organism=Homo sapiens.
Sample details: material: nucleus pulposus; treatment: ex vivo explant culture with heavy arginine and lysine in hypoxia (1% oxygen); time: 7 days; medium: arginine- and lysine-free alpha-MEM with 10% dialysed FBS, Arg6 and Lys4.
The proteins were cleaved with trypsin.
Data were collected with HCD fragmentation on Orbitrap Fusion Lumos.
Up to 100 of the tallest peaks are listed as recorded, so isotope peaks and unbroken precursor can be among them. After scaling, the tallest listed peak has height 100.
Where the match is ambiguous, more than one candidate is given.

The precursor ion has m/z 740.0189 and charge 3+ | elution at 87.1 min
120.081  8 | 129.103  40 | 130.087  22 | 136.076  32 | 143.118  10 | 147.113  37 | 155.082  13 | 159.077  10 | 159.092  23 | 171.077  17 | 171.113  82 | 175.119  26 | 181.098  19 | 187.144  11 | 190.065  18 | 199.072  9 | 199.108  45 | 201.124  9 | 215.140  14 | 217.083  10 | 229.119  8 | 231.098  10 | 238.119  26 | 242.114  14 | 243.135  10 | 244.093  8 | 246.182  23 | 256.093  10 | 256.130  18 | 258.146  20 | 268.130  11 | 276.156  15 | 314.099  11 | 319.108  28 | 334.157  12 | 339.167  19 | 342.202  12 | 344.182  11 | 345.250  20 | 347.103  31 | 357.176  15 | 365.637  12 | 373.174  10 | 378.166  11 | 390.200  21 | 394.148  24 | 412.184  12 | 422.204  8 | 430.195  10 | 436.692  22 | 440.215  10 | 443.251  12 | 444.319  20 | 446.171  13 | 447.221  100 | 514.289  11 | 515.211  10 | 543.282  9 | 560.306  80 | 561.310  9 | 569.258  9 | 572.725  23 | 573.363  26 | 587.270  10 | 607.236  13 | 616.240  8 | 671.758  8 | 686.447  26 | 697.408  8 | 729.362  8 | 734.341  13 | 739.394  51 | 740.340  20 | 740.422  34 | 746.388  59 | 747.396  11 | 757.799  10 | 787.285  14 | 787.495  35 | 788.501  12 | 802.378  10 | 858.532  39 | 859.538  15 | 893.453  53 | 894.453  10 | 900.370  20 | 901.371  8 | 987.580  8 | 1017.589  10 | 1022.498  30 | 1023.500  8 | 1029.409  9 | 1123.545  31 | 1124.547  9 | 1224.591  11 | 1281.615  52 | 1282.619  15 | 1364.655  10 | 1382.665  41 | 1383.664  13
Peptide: [+57.0215]-C[+57.0215]EVM[+15.9949]HGIEDSEATLEVVVK [medium] or C[+57.0215]E[+57.0215]VM[+15.9949]HGIEDSEATLEVVVK [very low]
Too few site-determining ions to place the modification firmly.
Interpreted peaks under the best match: {"129.103": "y1-H2O", "130.087": "y1-NH3", "147.113": "y1", "190.065": "a1", "246.182": "y2", "319.108": "a2", "342.202": "internal LEV", "344.182": "internal TLE", "345.250": "y3", "347.103": "b2", "365.637": "b5^2", "394.148": "b6^2", "443.251": "internal TLEV", "444.319": "y4", "446.171": "b3", "515.211": "b8^2", "572.725": "b9^2", "573.363": "y5", "607.236": "b10-H2O^2", "616.240": "b10^2", "671.758": "b11-H2O^2", "686.447": "y6", "734.341": "prec-NH3^3", "757.799": "b13-H2O^2", "787.285": "b6", "787.495": "y7", "788.501": "y7 13C", "858.532": "y8", "859.538": "y8 13C", "900.370": "b7", "901.371": "b7 13C", "987.580": "y9", "1029.409": "b8"}